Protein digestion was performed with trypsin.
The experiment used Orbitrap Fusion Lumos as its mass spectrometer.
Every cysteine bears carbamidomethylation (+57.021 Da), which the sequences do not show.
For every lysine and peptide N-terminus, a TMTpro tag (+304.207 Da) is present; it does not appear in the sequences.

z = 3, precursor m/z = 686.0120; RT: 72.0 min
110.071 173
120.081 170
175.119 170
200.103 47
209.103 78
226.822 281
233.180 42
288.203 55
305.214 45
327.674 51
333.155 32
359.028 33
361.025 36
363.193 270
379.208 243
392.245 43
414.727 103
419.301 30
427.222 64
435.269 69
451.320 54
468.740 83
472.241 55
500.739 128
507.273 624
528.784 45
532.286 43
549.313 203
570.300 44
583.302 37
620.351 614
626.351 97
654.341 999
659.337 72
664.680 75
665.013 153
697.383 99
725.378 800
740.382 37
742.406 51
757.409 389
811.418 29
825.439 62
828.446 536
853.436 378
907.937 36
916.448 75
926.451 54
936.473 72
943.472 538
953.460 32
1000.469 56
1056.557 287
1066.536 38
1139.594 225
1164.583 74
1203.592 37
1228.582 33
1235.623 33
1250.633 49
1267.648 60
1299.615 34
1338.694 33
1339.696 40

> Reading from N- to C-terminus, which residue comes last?
Arginine (R).

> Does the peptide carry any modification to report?
Yes, as follows: oxidation on M6.

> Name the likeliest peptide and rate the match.
SDFAQM(ox)LDAHANFLR
Conf.: 99%

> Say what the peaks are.
mz,ion
654.341,b3
725.378,b4
507.273,b2
620.351,y5
943.472,y8
828.446,y7
757.409,y6
853.436,b5
1056.557,y9
379.208,y6^2+
1139.594,y10-CH4SO
549.313,y4
110.071,H immonium
120.081,F immonium
175.119,y1
665.013,prec-CH4SO^3+ isotope
414.727,y7^2+
697.383,a4
626.351,a3
209.103,AH internal
664.680,prec-CH4SO^3+
1164.583,b8-CH4SO
936.473,b6-CH4SO
435.269,y3
825.439,a5
1267.648,y11-CH4SO
1000.469,b6
472.241,y8^2+
288.203,y2
926.451,y8-NH3
200.103,AQ internal
305.214,intact tag
528.784,y9^2+
392.245,b1
532.286,y4-NH3
1339.696,y12-CH4SO isotope
740.382,y6-NH3
1203.592,y10
1299.615,b9
1228.582,b8
1338.694,y12-CH4SO
1235.623,b9-CH4SO
333.155,ANF internal
811.418,y7-NH3

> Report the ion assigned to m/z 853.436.
m/z 853.436: b5, the first 5 residues (SDFAQ), charge 1+.

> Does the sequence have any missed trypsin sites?
No.

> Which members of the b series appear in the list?
b1, b2, b3, b4, b5, b6, b8 and b9.